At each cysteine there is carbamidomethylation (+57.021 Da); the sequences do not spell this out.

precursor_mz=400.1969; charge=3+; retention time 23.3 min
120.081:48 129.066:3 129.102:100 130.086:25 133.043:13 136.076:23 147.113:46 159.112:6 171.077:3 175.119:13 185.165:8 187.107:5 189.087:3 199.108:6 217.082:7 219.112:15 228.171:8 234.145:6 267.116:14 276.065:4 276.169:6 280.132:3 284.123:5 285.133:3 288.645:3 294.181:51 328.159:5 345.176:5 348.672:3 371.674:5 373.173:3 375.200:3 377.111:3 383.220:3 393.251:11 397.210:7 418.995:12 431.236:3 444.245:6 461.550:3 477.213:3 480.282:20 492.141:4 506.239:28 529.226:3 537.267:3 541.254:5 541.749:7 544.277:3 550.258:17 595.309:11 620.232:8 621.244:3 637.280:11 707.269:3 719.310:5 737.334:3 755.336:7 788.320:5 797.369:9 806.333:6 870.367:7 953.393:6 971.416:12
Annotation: imm. F 120.08, y1-H2O 129.10, y1-NH3 130.09, imm. C(cam) 133.04, y1 147.11, int. SV-CO 159.11, int. SV 187.11, int. TD-CO 189.09, int. TD 217.08, b2 228.17, int. DC 276.07, y2-H2O 276.17, y2 294.18, int. KTD 345.18, int. TDC 377.11, y3 393.25, b4 444.25, y4 480.28, int. TDCD 492.14, y9-H2O++ 541.25, y9-NH3++ 541.75, y9++ 550.26, y5 595.31, b6 719.31, y6-H2O 737.33, y6 755.34, b7-H2O 788.32, b7 806.33, y7 870.37, y8 971.42
First choice: VKTDCDSVFK
Assignment confidence: 99%
Modified residues: only the fixed ones
Molecular formula: C51H83N13O18S
Monoisotopic mass: 1197.5700 Da
Bond coverage: 9 of 9
From protein: FZ domain-containing protein (LOC127366462, A0A8C4H0P9)
Location: 100-109
Protein's organism: Dicentrarchus labrax

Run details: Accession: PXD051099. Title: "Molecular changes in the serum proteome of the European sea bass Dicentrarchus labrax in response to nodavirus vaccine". The sample under study is from Dicentrarchus labrax. Recorded for this sample: material: blood serum. Proteins were cut into peptides with trypsin. Mass spectrometer used: Orbitrap Exploris 480.